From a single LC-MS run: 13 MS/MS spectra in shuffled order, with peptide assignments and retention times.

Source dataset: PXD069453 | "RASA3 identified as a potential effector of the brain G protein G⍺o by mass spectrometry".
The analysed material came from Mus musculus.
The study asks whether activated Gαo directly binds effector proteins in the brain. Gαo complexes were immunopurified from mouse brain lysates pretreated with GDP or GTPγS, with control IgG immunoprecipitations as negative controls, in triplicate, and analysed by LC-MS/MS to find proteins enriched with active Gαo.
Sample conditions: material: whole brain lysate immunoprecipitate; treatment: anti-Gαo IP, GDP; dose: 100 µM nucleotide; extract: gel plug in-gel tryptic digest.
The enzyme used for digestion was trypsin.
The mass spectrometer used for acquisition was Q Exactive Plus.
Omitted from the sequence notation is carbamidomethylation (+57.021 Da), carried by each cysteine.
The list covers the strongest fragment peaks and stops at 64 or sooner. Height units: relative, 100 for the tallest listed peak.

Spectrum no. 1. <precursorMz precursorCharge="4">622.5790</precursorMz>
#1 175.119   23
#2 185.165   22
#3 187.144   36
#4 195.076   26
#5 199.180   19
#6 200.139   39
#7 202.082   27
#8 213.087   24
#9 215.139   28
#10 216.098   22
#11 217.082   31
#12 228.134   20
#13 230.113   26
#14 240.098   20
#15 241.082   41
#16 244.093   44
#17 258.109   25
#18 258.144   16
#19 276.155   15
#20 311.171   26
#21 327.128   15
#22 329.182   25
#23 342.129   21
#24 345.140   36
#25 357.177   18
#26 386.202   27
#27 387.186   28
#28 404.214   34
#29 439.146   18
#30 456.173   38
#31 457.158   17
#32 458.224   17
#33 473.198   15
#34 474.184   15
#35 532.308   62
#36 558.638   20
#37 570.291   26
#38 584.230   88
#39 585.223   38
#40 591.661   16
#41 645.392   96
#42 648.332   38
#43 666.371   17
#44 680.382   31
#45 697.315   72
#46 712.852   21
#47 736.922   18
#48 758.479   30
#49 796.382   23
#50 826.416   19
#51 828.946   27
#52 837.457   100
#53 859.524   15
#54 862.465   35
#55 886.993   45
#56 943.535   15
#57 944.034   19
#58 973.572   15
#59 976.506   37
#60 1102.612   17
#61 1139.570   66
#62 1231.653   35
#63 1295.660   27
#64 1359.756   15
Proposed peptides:
  QETDQLVSNLKEENTLLKQEK [very high]
Fragment assignments: 187.14 [internal-TL-CO] | 200.14 [internal-NL-CO] | 202.08 [internal-SN] | 215.14 [internal-TL] | 216.10 [internal-NT] | 217.08 [internal-TD] | 228.13 [internal-NL] | 230.11 [a2] | 240.10 [b2-H2O] | 241.08 [b2-NH3] | 244.09 [internal-DQ] | 258.11 [b2] | 258.14 [y2-H2O] | 276.16 [y2] | 311.17 [internal-NTL-H2O] | 327.13 [internal-TDQ-H2O] | 329.18 [internal-NTL] | 342.13 [b3-NH3] | 345.14 [internal-TDQ] | 357.18 [internal-DQL] | 386.20 [y3-H2O] | 387.19 [y3-NH3] | 404.21 [y3] | 456.17 [b4-H2O] | 457.16 [b4-NH3] | 458.22 [internal-TDQL] | 474.18 [b4] | 532.31 [y4] | 558.64 [y14 3+] | 584.23 [b5-H2O] | 585.22 [b5-NH3] | 591.66 [y15 3+] | 645.39 [y5] | 680.38 [y11 2+] | 697.32 [b6-H2O] | 736.92 [y12 2+] | 758.48 [y6] | 796.38 [b7-H2O] | 828.95 [y14-NH3 2+] | 837.46 [y14 2+] | 859.52 [y7] | 886.99 [y15 2+] | 943.54 [y16 2+] | 944.03 [y16 2+ 13C] | 973.57 [y8] | 1102.61 [y9] | 1231.65 [y10] | 1359.76 [y11]
Elution time: 100.8 minutes

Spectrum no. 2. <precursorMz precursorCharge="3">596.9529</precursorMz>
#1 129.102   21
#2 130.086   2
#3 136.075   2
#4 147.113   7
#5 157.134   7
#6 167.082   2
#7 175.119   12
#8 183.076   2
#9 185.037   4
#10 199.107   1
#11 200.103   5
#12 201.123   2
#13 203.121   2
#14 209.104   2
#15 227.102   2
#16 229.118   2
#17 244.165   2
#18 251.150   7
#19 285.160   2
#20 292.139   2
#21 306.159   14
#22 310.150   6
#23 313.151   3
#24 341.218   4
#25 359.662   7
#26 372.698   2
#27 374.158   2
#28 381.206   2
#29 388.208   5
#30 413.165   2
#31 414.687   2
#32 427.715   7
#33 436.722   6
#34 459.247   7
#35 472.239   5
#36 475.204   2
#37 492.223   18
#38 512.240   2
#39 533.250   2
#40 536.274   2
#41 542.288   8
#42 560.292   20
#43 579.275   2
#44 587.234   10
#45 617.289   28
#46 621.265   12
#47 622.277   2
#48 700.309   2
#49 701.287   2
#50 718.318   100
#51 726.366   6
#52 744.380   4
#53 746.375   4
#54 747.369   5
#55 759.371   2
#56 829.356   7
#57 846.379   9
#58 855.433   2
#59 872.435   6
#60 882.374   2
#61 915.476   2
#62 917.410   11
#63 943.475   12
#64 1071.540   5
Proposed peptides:
  IHHATPSQAQPEGEMR [very high]
Fragment assignments: 175.12 [y1] | 199.11 [internal-TP] | 200.10 [internal-QA] | 209.10 [internal-HA] | 227.10 [internal-PE] | 251.15 [b2] | 292.14 [internal-HAT-H2O] | 306.16 [y2] | 310.15 [internal-HAT] | 313.15 [internal-PSQ] | 359.66 [y6 2+] | 372.70 [b7 2+] | 388.21 [b3] | 413.17 [internal-PEGE] | 414.69 [y7-H2O 2+] | 427.72 [b8-H2O 2+] | 436.72 [b8 2+] | 459.25 [b4] | 472.24 [b9 2+] | 492.22 [y4] | 536.27 [b10 2+] | 542.29 [b5-H2O] | 560.29 [b5] | 621.27 [y5] | 700.31 [y6-H2O] | 701.29 [y6-NH3] | 718.32 [y6] | 726.37 [b7-H2O] | 744.38 [b7] | 829.36 [y7-NH3] | 846.38 [y7] | 872.44 [b8] | 915.48 [a9] | 917.41 [y8] | 943.48 [b9] | 1071.54 [b10]
Elution time: 32.6 minutes

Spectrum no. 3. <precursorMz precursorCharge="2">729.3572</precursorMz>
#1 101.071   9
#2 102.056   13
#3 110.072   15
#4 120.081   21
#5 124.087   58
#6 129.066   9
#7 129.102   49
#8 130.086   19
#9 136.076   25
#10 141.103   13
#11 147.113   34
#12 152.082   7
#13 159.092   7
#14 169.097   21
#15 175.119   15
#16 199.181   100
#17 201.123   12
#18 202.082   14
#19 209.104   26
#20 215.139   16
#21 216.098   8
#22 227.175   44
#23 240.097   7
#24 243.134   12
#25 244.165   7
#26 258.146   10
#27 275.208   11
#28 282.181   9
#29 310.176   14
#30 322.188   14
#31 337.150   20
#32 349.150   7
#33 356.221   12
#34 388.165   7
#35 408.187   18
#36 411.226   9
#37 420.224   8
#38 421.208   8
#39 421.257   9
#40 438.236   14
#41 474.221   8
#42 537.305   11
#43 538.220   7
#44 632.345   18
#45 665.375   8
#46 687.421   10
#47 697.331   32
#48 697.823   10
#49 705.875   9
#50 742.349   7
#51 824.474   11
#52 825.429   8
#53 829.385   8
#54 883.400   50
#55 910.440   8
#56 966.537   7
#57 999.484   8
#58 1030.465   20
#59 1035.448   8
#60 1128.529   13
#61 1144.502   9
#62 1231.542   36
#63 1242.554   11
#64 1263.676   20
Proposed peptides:
  LLSNFGECVQYK [very high]
Fragment assignments: 101.07 [imm. Q] | 102.06 [imm. E] | 120.08 [imm. F] | 129.10 [y1-H2O] | 130.09 [y1-NH3] | 136.08 [imm. Y] | 147.11 [y1] | 199.18 [a2] | 201.12 [internal-LS] | 202.08 [internal-SN] | 227.18 [b2] | 310.18 [y2] | 349.15 [internal-SNF] | 388.17 [internal-CVQ] | 411.23 [b4-NH3] | 420.22 [y3-H2O] | 421.21 [y3-NH3] | 438.24 [y3] | 537.31 [y4] | 632.35 [b6] | 697.33 [y5] | 883.40 [y7] | 1030.47 [y8] | 1144.50 [y9] | 1231.54 [y10]
Elution time: 94.8 minutes

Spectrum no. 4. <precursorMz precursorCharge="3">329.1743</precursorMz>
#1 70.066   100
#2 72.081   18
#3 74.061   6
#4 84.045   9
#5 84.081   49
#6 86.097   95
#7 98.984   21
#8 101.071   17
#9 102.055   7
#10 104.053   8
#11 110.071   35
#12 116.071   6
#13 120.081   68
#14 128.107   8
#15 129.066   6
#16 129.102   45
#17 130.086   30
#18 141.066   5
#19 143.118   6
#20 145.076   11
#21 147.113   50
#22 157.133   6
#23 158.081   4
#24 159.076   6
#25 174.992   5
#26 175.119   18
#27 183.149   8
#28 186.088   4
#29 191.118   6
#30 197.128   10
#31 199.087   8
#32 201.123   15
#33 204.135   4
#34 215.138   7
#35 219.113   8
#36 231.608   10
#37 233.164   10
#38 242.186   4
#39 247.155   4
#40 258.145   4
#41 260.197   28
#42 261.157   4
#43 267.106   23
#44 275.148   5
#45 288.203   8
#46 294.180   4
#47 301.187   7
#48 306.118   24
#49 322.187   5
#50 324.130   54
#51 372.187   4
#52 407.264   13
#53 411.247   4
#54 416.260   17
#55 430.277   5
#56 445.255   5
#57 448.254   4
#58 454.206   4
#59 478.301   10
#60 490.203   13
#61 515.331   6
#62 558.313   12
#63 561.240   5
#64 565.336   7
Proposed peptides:
  HEGPSAFLK [very high]
Fragment assignments: 70.07 [imm. P] | 74.06 [y1 2+] | 84.05 [imm. E-H2O] | 84.08 [imm. K-NH3] | 86.10 [imm. L/I] | 102.06 [imm. E] | 110.07 [imm. H] | 120.08 [imm. F] | 129.10 [y1-H2O] | 130.09 [y1-NH3] | 141.07 [internal-SA-H2O] | 147.11 [y1] | 159.08 [internal-SA] | 191.12 [internal-AF-CO] | 204.14 [y3 2+] | 219.11 [internal-AF] | 233.16 [internal-FL-CO] | 242.19 [y2-H2O] | 260.20 [y2] | 261.16 [internal-FL] | 267.11 [b2] | 306.12 [b3-H2O] | 324.13 [b3] | 407.26 [y3] | 478.30 [y4] | 490.20 [b5-H2O] | 561.24 [b6-H2O] | 565.34 [y5]
Elution time: 54.8 minutes

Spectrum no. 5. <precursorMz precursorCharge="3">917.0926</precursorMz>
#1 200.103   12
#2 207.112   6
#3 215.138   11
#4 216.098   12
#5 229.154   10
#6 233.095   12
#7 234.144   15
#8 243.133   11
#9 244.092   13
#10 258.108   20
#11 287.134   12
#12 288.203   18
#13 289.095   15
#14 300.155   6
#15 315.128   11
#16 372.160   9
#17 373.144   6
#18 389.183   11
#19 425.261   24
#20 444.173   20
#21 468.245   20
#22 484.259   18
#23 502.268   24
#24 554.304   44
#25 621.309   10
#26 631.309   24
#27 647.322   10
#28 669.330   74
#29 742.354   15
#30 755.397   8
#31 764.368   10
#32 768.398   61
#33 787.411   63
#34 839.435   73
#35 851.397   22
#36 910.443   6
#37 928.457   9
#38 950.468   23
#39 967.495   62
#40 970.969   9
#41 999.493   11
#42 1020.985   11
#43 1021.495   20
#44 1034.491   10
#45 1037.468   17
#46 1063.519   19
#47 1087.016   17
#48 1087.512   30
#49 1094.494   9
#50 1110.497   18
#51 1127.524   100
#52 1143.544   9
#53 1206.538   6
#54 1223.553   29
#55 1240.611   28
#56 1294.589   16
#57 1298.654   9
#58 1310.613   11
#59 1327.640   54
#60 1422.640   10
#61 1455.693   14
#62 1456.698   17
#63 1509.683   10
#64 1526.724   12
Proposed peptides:
  MEKLEGYWGEAQSLCQAVDEHLR [very high]
Fragment assignments: 200.10 [internal-AQ] | 215.14 [internal-LE-CO] | 216.10 [internal-QS] | 233.10 [a2] | 243.13 [internal-LE] | 258.11 [internal-GEA] | 287.13 [internal-AQS] | 288.20 [y2] | 289.10 [internal-CQ] | 300.16 [internal-LEG] | 372.16 [b3-NH3] | 389.18 [b3] | 425.26 [y3] | 502.27 [b4] | 554.30 [y4] | 631.31 [b5] | 669.33 [y5] | 768.40 [y6] | 839.44 [y7] | 851.40 [b7] | 950.47 [y8-NH3] | 967.50 [y8] | 1037.47 [b8] | 1094.49 [b9] | 1110.50 [y9-NH3] | 1127.52 [y9] | 1223.55 [b10] | 1240.61 [y10] | 1294.59 [b11] | 1310.61 [y11-NH3] | 1327.64 [y11] | 1422.64 [b12] | 1455.69 [y12] | 1509.68 [b13] | 1526.72 [y13]
Probably mixed in: AYHEQLSVAEITNACFEPANQMVK/3 at m/z 917.43, with 742.35 [b6] | 787.41 [y7] | 999.49 [b9] | 1063.52 [y9] | 1456.70 [b13]
Elution time: 151.6 minutes

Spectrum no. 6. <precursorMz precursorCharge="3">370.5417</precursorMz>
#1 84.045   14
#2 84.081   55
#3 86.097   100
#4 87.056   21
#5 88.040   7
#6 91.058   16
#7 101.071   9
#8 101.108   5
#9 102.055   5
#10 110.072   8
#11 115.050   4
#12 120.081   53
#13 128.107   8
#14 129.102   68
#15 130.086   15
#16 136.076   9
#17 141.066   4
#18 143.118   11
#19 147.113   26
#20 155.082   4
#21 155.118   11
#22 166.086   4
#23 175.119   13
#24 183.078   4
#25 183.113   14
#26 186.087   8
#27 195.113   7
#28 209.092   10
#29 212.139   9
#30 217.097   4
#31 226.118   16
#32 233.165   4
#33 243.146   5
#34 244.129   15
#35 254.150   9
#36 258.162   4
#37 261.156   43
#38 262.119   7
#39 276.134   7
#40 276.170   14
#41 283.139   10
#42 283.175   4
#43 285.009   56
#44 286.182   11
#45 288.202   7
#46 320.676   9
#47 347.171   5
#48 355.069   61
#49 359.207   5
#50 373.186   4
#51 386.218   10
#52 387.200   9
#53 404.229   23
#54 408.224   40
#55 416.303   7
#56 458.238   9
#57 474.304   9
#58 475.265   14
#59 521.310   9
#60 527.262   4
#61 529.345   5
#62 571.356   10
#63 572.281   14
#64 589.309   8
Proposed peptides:
  KFQANIFNK [very high]
Fragment assignments: 84.05 [imm. Q-NH3] | 84.08 [imm. K-NH3] | 86.10 [imm. L/I] | 87.06 [imm. N] | 101.07 [imm. Q] | 101.11 [a1] | 120.08 [imm. F] | 129.10 [y1-H2O] | 130.09 [y1-NH3] | 147.11 [y1] | 186.09 [internal-AN] | 243.15 [y2-H2O] | 244.13 [y2-NH3] | 258.16 [b2-H2O] | 261.16 [y2] | 262.12 [internal-FN] | 276.13 [internal-FQ] | 276.17 [b2] | 347.17 [internal-FQA] | 386.22 [b3-H2O] | 387.20 [b3-NH3] | 404.23 [b3] | 408.22 [y3] | 458.24 [b4-NH3] | 475.27 [b4] | 521.31 [y4] | 572.28 [b5-NH3] | 589.31 [b5]
Elution time: 69.5 minutes

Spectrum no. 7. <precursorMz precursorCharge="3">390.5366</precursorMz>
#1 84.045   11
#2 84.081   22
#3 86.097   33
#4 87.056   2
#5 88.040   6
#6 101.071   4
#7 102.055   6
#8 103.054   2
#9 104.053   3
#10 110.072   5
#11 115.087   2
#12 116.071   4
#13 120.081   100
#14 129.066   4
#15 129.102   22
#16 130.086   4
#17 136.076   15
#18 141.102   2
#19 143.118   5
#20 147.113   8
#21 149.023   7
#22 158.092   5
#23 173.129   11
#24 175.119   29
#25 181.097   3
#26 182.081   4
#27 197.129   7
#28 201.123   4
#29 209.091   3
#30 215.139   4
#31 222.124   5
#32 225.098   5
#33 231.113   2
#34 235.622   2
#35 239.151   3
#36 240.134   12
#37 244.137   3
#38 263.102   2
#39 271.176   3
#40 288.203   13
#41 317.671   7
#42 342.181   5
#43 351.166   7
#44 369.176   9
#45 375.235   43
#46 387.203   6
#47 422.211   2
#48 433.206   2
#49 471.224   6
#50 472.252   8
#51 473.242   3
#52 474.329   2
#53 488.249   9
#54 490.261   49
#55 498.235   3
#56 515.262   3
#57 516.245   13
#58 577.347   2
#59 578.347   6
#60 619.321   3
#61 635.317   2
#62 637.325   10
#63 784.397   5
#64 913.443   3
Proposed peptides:
  QKEFFDSIR [very high]
Fragment assignments: 84.05 [imm. E-H2O] | 84.08 [imm. K-NH3] | 86.10 [imm. L/I] | 88.04 [imm. D] | 101.07 [a1] | 102.06 [imm. E] | 120.08 [b2-H2O 2+] | 158.09 [y1-NH3] | 173.13 [internal-SI-CO] | 175.12 [y1] | 201.12 [internal-SI] | 239.15 [b2-H2O] | 240.13 [b2-NH3] | 263.10 [internal-FD] | 271.18 [y2-NH3] | 288.20 [y2] | 369.18 [b3-NH3] | 375.24 [y3] | 472.25 [y4-H2O] | 490.26 [y4] | 515.26 [b4-H2O] | 516.25 [b4-NH3] | 619.32 [y5-H2O] | 637.33 [y5] | 784.40 [y6] | 913.44 [y7]
Elution time: 75.4 minutes

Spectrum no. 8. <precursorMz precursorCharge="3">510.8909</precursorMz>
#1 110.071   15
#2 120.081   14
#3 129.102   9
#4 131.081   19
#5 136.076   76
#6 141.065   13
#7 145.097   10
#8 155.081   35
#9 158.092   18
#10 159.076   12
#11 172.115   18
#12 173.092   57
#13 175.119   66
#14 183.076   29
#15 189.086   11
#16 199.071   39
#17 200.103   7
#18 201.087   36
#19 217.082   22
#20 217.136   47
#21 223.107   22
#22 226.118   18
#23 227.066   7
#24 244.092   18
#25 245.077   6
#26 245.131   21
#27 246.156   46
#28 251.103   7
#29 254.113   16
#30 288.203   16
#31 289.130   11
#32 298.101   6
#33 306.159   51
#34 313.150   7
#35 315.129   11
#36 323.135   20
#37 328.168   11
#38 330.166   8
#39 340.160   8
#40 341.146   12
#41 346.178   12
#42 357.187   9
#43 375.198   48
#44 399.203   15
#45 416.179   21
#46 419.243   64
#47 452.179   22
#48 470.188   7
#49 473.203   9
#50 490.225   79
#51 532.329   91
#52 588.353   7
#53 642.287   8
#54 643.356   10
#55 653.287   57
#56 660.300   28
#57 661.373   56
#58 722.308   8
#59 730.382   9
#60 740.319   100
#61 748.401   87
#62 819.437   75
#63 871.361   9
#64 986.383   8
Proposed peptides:
  MLTAQDMSYDEAR [very high]
Fragment assignments: 136.08 [imm. Y] | 158.09 [y1-NH3] | 175.12 [y1] | 217.14 [a2] | 245.13 [b2] | 246.16 [y2] | 315.13 [internal-AQD] | 328.17 [b3-H2O] | 346.18 [b3] | 357.19 [y3-H2O] | 375.20 [y3] | 399.20 [b4-H2O] | 416.18 [internal-TAQD] | 490.23 [y4] | 642.29 [b6-H2O] | 653.29 [y5] | 660.30 [b6] | 722.31 [y6-H2O] | 740.32 [y6] | 871.36 [y7] | 986.38 [y8]
Probably mixed in: EAASELLMR/2 at m/z 510.26, with 201.09 [b2] | 306.16 [y2] | 419.24 [y3] | 532.33 [y4] | 661.37 [y5] | 748.40 [y6] | 819.44 [y7]
Elution time: 77.7 minutes

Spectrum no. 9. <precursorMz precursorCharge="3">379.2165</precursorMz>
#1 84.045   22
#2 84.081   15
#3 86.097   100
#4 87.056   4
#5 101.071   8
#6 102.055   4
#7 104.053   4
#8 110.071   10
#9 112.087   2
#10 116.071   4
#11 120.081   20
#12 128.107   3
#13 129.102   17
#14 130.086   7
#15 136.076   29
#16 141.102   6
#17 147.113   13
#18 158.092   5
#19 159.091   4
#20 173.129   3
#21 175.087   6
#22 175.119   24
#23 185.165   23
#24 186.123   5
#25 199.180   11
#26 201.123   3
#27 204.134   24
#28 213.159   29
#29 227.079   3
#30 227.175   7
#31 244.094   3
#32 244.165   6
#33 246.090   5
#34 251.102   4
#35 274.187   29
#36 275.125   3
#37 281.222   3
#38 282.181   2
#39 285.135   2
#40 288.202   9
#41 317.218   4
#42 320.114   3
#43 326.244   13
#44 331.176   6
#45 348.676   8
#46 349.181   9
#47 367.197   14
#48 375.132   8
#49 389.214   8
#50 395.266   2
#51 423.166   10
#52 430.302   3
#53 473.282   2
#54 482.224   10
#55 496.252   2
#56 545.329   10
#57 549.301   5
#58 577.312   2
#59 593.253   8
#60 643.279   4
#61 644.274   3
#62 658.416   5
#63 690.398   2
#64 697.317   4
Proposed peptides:
  VLLLSQDYGK [very high]
Fragment assignments: 84.05 [imm. Q-NH3] | 84.08 [imm. K-NH3] | 86.10 [imm. L/I] | 101.07 [imm. Q] | 129.10 [y1-H2O] | 130.09 [y1-NH3] | 136.08 [imm. Y] | 147.11 [y1] | 173.13 [internal-LS-CO] | 185.17 [a2] | 186.12 [y2-H2O] | 199.18 [internal-LL-CO] | 201.12 [internal-LS] | 204.13 [y2] | 213.16 [b2] | 227.18 [internal-LL] | 244.09 [internal-QD] | 326.24 [b3] | 367.20 [y3] | 482.22 [y4] | 593.25 [y5-NH3] | 697.32 [y6]
Elution time: 90.2 minutes

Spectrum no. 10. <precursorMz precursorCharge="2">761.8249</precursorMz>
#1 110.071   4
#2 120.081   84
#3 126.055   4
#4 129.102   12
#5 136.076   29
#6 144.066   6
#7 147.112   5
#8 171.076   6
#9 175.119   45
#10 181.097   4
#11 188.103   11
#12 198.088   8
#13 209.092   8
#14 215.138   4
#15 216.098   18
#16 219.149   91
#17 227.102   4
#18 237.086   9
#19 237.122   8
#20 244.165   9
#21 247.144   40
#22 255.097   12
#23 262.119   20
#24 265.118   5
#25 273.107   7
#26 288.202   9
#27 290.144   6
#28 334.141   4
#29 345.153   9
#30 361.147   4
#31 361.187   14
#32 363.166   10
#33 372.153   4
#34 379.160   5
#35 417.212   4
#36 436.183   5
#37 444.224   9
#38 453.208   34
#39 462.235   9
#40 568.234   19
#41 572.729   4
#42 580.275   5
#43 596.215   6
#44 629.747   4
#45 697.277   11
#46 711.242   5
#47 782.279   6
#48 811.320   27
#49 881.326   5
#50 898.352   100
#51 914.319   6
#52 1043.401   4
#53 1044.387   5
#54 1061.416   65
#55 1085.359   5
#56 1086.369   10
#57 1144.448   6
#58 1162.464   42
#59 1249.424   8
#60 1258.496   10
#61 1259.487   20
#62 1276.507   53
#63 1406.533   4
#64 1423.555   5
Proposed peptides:
  VFNTYSNEDYDR [very high]
Fragment assignments: 120.08 [imm. F] | 136.08 [imm. Y] | 175.12 [y1] | 188.10 [internal-NT-CO] | 198.09 [internal-NT-H2O] | 216.10 [internal-NT] | 219.15 [a2] | 237.12 [internal-TY-CO] | 247.14 [b2] | 262.12 [internal-FN] | 265.12 [internal-TY] | 290.14 [y2] | 345.15 [internal-FNT-H2O] | 361.15 [internal-NTY-H2O] | 361.19 [b3] | 363.17 [internal-FNT] | 379.16 [internal-NTY] | 436.18 [y3-NH3] | 444.22 [b4-H2O] | 453.21 [y3] | 462.24 [b4] | 568.23 [y4] | 572.73 [y9-H2O 2+] | 629.75 [y10-H2O 2+] | 697.28 [y5] | 811.32 [y6] | 881.33 [y7-NH3] | 898.35 [y7] | 1043.40 [y8-H2O] | 1044.39 [y8-NH3] | 1061.42 [y8] | 1144.45 [y9-H2O] | 1162.46 [y9] | 1258.50 [y10-H2O] | 1259.49 [y10-NH3] | 1276.51 [y10]
Elution time: 62.6 minutes

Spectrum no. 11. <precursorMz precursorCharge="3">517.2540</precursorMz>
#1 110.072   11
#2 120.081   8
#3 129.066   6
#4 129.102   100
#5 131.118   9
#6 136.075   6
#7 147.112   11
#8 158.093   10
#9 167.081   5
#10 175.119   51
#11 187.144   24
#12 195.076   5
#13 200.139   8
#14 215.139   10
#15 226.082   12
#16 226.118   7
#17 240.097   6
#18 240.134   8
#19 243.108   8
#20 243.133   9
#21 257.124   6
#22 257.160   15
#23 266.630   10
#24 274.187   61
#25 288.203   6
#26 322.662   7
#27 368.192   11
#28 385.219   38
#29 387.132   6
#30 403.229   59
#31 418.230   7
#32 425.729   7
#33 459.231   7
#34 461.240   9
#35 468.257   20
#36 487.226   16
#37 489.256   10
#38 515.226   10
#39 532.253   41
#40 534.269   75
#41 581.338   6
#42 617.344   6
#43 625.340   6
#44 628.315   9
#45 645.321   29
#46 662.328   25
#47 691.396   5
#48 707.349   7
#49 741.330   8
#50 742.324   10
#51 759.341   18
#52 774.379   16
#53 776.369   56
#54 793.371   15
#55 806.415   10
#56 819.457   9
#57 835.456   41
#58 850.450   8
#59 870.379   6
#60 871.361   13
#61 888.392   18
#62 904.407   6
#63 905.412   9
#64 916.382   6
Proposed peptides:
  KQQM(ox)LENQMEVR [very high]
Fragment assignments: 120.08 [b2-H2O 2+] | 158.09 [y1-NH3] | 175.12 [y1] | 215.14 [internal-LE-CO] | 240.13 [b2-NH3] | 243.11 [internal-NQ] | 243.13 [internal-LE] | 257.12 [internal-QQ] | 257.16 [b2] | 266.63 [b4 2+] | 274.19 [y2] | 322.66 [y5-H2O 2+] | 368.19 [b3-NH3] | 385.22 [b3] | 403.23 [y3] | 468.26 [b4-CH4SO] | 515.23 [b4-NH3] | 532.25 [b4] | 534.27 [y4] | 581.34 [b5-CH4SO] | 628.32 [b5-NH3] | 662.33 [y5] | 759.34 [y6-NH3] | 774.38 [b6] | 776.37 [y6] | 888.39 [y7-NH3] | 905.41 [y7]
Elution time: 47.1 minutes

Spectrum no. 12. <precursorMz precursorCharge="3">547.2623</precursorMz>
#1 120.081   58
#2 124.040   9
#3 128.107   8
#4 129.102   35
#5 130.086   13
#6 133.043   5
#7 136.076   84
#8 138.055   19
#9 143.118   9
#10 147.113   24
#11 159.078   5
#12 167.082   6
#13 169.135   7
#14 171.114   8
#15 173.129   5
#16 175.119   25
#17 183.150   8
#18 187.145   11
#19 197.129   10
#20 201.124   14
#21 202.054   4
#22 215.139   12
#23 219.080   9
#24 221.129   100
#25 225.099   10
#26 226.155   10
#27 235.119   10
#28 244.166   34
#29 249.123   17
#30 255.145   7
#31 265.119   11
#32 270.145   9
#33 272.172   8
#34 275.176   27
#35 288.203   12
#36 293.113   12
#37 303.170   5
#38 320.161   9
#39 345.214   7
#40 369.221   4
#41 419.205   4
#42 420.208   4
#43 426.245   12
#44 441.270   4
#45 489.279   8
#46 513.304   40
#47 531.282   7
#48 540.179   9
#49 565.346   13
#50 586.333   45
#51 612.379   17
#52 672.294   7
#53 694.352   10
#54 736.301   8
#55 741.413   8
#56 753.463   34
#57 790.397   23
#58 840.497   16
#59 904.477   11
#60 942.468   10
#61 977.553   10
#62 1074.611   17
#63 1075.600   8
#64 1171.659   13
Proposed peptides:
  GM(ox)YDGPVYEVPATPK [very high]
Fragment assignments: 129.10 [y1-H2O] | 130.09 [y1-NH3] | 136.08 [imm. Y] | 147.11 [y1] | 226.16 [y2-H2O] | 244.17 [y2] | 270.15 [internal-PAT] | 345.21 [y3] | 513.30 [y5] | 540.18 [b5] | 612.38 [y6] | 736.30 [b7] | 741.41 [y7] | 904.48 [y8]
Probably mixed in: TFAM(ox)PPHSPSLIAPR/3 at m/z 546.62, with 175.12 [y1] | 249.12 [b2] | 272.17 [y2] | 320.16 [b3] | 753.46 [y7] | 840.50 [y8] | 977.55 [y9] | 1074.61 [y10] | 1171.66 [y11]
Elution time: 85.3 minutes

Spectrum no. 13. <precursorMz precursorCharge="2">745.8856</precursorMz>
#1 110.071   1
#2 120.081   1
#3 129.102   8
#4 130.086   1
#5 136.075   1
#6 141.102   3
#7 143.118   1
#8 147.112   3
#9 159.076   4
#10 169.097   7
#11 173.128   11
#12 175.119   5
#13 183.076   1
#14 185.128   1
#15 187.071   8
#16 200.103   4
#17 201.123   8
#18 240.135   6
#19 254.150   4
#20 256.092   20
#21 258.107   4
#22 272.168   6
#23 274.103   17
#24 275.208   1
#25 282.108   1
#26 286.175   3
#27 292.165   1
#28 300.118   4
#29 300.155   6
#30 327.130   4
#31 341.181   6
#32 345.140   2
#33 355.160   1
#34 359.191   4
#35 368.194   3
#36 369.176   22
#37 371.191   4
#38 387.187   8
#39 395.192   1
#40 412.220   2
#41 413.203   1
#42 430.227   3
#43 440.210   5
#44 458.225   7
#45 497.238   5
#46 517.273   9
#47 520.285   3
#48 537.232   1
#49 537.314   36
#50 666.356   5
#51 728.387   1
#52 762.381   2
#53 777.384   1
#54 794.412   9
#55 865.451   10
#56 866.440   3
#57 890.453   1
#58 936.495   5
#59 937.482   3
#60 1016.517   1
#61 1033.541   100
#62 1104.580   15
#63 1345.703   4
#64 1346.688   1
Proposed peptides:
  DASLAPAAQEPPAPR [very high]
Fragment assignments: 141.10 [internal-AP-CO] | 159.08 [a2] | 169.10 [internal-AP] | 173.13 [internal-SL-CO] | 175.12 [y1] | 185.13 [internal-LA] | 187.07 [b2] | 200.10 [internal-AQ] | 201.12 [internal-SL] | 240.14 [internal-APA] | 256.09 [b3-H2O] | 258.11 [internal-QE] | 272.17 [y2] | 274.10 [b3] | 355.16 [internal-QEP] | 359.19 [a4] | 368.19 [internal-PAAQ] | 369.18 [b4-H2O] | 387.19 [b4] | 395.19 [internal-EPPA] | 430.23 [a5] | 440.21 [b5-H2O] | 458.23 [b5] | 497.24 [internal-PAAQE] | 517.27 [y10 2+] | 520.29 [y5-NH3] | 537.31 [y5] | 666.36 [y6] | 777.38 [y7-NH3] | 794.41 [y7] | 865.45 [y8] | 936.50 [y9] | 1016.52 [y10-NH3] | 1033.54 [y10] | 1104.58 [y11]
Elution time: 61.4 minutes